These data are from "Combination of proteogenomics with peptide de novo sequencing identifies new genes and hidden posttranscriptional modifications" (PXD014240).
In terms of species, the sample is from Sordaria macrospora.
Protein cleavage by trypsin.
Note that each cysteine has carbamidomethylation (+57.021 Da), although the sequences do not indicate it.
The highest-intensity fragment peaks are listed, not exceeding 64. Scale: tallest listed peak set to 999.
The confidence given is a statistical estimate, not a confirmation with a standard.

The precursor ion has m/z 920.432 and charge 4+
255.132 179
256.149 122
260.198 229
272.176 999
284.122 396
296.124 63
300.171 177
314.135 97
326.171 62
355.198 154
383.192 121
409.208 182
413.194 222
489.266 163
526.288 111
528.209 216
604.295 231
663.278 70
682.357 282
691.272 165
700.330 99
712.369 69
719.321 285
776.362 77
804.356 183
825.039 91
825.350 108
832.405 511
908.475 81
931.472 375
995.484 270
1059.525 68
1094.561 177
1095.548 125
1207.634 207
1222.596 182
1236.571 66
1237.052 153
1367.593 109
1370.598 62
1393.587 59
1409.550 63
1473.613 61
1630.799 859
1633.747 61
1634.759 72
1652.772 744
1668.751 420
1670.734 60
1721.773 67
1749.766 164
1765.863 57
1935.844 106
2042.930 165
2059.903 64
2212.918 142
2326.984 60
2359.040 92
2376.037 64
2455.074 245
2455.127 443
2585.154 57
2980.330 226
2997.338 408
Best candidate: WIGPEVPSEVLPWEDYIPPVDYQVIDDNDIK and a calcium ion in place of two protons (+37.947 Da), position not fixed by the fragments (prob. 90%)
Protein's organism: Sordaria macrospora
Neutral mass: 3677.699 Da
What each peak is: 260.198: y_2, 489.266: y_4, 604.295: y_5, 719.321: y_6, 832.405: y_7, 931.472: y_8, 1059.525: y_9, 1222.596: y_10, 1630.799: y_14, 2059.903: y_17, 2585.154: y_21, 2997.338: y_25, 300.171: b_2, 682.357: b_6, 995.484: b_9, 1094.561: b_10, 1207.634: b_11, 1935.844: b_16, 2455.074: y_20-17, 2980.330: y_25-17, 1652.772: y_28-18^2+, 272.176: a_2, 284.122: internal GPE, 296.124: internal PSE-18, 314.135: internal PSE, 326.171: internal PEV, 383.192: internal GPEV, 409.208: internal PPVD, 526.288: internal PSEVL, 700.330: internal PPVDYQ